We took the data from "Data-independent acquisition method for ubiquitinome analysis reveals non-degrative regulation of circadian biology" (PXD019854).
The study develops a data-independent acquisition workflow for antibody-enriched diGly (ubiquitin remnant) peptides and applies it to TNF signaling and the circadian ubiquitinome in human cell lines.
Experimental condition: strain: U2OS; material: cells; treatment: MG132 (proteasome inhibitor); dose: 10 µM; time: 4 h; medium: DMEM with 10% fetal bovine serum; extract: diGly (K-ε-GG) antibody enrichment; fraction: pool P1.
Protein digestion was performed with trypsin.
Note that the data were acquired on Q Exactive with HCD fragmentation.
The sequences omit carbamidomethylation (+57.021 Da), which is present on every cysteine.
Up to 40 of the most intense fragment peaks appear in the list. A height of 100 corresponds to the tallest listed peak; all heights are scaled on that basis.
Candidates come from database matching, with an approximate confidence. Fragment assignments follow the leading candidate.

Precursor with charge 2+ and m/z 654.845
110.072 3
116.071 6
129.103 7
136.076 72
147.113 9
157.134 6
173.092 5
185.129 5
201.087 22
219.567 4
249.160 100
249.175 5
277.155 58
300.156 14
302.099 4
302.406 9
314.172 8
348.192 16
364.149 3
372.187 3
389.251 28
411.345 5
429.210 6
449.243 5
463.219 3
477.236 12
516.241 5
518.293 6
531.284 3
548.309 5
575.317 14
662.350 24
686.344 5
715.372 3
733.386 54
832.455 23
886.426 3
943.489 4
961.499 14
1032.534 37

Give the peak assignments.
| m/z | ion |
|---|---|
| 129.103 | y1-H2O |
| 136.076 | immonium Y |
| 147.113 | y1 |
| 157.134 | internal LA-CO |
| 173.092 | internal AE-CO |
| 185.129 | internal LA |
| 201.087 | internal AE |
| 249.160 | a2 |
| 277.155 | b2 |
| 300.156 | internal AEV |
| 314.172 | internal LAE |
| 348.192 | b3 |
| 372.187 | internal EK[+114.0429] |
| 389.251 | y2 |
| 429.210 | internal GEK[+114.0429] |
| 449.243 | a4 |
| 477.236 | b4 |
| 516.241 | internal SGEK[+114.0429] |
| 518.293 | y3 |
| 575.317 | y4 |
| 662.350 | y5 |
| 715.372 | y6-H2O |
| 733.386 | y6 |
| 832.455 | y7 |
| 943.489 | y8-H2O |
| 961.499 | y8 |
| 1032.534 | y9 |

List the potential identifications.
YLAEVASGEK[+114.0429]K
Confidence in the match: 99%
Also possible: none in contention

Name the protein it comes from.
14-3-3 protein eta (YWHAH, Q04917), residues 133 to 143.

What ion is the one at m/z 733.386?
The annotation at m/z 733.386 is y6, which stands for the last 6 residues (ASGEKK), charge 1+.

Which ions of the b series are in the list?
b2, b3 and b4.

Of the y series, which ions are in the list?
y1, y2, y3, y4, y5, y6, y7, y8 and y9.